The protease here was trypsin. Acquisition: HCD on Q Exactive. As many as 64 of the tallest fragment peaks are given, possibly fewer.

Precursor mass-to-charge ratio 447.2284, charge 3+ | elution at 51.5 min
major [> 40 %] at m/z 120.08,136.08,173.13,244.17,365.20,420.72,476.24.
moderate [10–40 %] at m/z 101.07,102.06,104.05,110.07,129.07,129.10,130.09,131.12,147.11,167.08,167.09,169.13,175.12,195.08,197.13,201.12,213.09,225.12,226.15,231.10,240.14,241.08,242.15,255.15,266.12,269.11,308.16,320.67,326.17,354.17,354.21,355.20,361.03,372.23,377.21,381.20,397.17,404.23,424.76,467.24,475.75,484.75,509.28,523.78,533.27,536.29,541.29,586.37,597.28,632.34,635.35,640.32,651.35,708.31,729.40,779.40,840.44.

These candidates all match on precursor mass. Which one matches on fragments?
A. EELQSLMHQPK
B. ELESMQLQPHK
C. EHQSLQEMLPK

Option: A; peptide: EELQSLMHQPK. Matching the b and y ions to the spectrum gives 13 for A, 5 for B and 3 for C.

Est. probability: 99%
Annotation:
147.11	y1
244.17	y2
372.23	y3
509.28	y4
255.15	y4²⁺
640.32	y5
320.67	y5²⁺
377.21	y6²⁺
840.44	y7
420.72	y7²⁺
484.75	y8²⁺
541.29	y9²⁺
597.28	b10²⁺
129.10	y1-H2O
130.09	y1-NH3
226.15	y2-H2O
354.21	y3-H2O
355.20	y3-NH3
475.75	y8-H2O²⁺
476.24	y8-NH3²⁺
241.08	b2-H2O
354.17	b3-H2O
102.06	a1
231.10	a2
397.17	int. MHQ
101.07	Q immonium
104.05	M immonium
110.07	H immonium